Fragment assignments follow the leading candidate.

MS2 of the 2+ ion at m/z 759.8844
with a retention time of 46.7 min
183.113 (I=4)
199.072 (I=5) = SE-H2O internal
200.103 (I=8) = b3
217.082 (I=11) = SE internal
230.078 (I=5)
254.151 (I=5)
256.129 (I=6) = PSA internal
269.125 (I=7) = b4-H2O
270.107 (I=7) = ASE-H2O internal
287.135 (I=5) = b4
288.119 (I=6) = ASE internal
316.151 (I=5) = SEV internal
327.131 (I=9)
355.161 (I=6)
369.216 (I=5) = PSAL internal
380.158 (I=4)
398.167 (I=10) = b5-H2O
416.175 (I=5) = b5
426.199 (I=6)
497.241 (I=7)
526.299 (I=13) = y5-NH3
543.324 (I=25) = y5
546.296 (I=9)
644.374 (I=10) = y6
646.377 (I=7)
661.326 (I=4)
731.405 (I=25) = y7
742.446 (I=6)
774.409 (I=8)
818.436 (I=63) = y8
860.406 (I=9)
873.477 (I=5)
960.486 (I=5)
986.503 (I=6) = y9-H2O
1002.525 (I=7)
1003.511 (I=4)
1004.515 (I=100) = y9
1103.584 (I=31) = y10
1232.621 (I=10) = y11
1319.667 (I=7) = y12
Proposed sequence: GAASEVWSSTPSALR, secure
Calculated monoisotopic mass: 1517.7474 Da
Error: +4.5 ppm
Intensity explained: 77%
Backbone bonds with an ion: 8 of 14
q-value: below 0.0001
Protein: Amastin-like surface protein-like protein (LMXM_29_0870, E9B0L6)
Species: Leishmania mexicana
Neutral mass: 1517.754 Da

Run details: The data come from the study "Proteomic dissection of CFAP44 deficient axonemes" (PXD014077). The origin of the sample is Leishmania mexicana MHOM/GT/2001/U1103. Conditions of this sample: strain: MHOM/GT/2001/U1103 Cas9 T7; material: flagellar skeletons (axonemes) of promastigotes; genotype: parental (Cas9 T7); extract: detergent- and salt-insoluble flagellar skeleton fraction. The proteins had been digested by trypsin. Which instrument and fragmentation? Q Exactive and HCD.